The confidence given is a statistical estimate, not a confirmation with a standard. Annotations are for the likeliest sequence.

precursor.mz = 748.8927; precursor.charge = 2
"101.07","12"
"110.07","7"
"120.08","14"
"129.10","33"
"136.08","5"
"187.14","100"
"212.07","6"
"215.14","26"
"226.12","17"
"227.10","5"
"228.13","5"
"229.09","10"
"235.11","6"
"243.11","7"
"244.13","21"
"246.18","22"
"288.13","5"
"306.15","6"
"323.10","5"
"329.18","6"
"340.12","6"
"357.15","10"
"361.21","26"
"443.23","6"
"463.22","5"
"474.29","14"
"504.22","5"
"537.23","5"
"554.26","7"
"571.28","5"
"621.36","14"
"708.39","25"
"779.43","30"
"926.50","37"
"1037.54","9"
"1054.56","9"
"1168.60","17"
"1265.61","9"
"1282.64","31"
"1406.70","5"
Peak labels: 101.07: immonium Q, 120.08: immonium F, 187.14: a(2), 215.14: b(2), 228.13: internal LN, 229.09: internal NN, 235.11: internal SF, 243.11: internal NQ, 244.13: internal DK, 246.18: y(2), 288.13: internal FAS-H2O, 306.15: internal FAS, 329.18: b(3), 357.15: internal NNQ, 361.21: y(3), 443.23: b(4), 463.22: internal SFID, 474.29: y(4), 504.22: internal NNQF, 554.26: b(5)-NH3, 571.28: b(5), 621.36: y(5), 708.39: y(6), 779.43: y(7), 926.50: y(8), 1037.54: y(9)-NH3, 1054.56: y(9), 1168.60: y(10), 1265.61: y(11)-NH3, 1282.64: y(11)
Suggested sequence: TLNNQFASFIDKV
Match probability: 99%
PTMs: none
Elemental formula: C68H105N17O21
Monoisotopic mass: 1495.7671 Da
Precursor mass error: +2.5 ppm
Source protein: Keratin, type II cytoskeletal 78 (KRT78, Q8N1N4)
Location: 117-129
Protein's organism: Homo sapiens
Neutral mass: 1495.771 Da
Order not shown by the fragments: T1-L2, K12-V13

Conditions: This sample is of Homo sapiens origin. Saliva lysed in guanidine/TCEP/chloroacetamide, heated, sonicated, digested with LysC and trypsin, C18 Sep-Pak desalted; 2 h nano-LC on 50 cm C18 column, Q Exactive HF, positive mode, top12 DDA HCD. Experimental condition: material: stimulated saliva; extract: LysC and trypsin digest; method: nano-LC C18 reversed phase, Q Exactive HF, top12 DDA HCD. Spectra were acquired by HCD fragmentation.